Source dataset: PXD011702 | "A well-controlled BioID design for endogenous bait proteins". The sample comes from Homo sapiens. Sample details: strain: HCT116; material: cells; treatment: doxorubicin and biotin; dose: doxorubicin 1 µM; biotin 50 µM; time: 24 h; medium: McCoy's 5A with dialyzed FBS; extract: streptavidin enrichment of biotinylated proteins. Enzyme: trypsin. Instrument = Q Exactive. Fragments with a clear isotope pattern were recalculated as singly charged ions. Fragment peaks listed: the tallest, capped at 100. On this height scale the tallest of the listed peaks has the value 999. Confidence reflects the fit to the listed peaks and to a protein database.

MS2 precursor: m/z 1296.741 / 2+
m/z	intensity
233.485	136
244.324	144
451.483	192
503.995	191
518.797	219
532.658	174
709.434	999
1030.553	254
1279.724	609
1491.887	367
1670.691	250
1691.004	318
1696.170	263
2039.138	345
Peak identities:
y6 709.434
y11 1279.724
y13 +LV 1491.887
b9 1030.553
Putative peptide: ELQALYALQALVVTLEQPPNLLR
Posterior probability: 60%
Other possibilities: none found
Measured neutral mass: 2591.467 Da